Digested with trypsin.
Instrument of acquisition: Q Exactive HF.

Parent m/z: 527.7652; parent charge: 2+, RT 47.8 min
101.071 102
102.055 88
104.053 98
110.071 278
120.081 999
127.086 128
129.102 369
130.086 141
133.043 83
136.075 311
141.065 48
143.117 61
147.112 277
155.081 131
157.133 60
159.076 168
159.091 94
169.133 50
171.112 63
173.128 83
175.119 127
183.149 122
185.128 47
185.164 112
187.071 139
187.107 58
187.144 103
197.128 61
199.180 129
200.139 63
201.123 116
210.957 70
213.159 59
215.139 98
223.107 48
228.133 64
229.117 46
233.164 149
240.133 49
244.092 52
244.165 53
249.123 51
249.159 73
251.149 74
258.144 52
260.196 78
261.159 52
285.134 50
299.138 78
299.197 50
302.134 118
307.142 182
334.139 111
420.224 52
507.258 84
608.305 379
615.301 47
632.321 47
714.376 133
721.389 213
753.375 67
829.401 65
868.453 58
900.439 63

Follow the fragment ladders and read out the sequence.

With a charge of 2+, the precursor at m/z 527.7652 amounts to 1053.516 Da as a neutral molecule.

The y series goes from the C-terminus, and its starting value is water plus a proton (19.018):
y1 147.112: +128.094 = K
y2 307.142: +160.030 = C(+57.02)
y3 420.224: +113.082 = L/I
y4 507.258: +87.034 = S
y5 608.305: +101.047 = T
y6 721.389: +113.084 = L/I
y7 868.453: +147.064 = F
Step from the final y ion to the whole peptide (MH+): 186.07 = a gap, perhaps W, or A + D, or E + G

b series (read from the N-terminus; start 1.007, a proton):
b? 187.071: +186.064 = a gap, perhaps W, or A + D, or E + G
b? 334.139: +147.068 = F

What the steps support is <186.064>FLTSLC(+57.02)K; they leave the rest open. Mass does not tell L from I, so L stands for either.

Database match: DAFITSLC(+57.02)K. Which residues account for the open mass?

186.064 Da is DA, whose residues add up to 186.064.
The whole peptide comes to 1053.516 Da, against 1053.516 measured.

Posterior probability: 99%
Labelled peaks:
120.081: immonium F
129.102: y1-H2O
130.086: y1-NH3
133.043: immonium C(cam)
147.112: y1
159.076: a2
187.071: b2
307.142: y2
334.139: b3
420.224: y3
507.258: y4
608.305: y5
721.389: y6
868.453: y7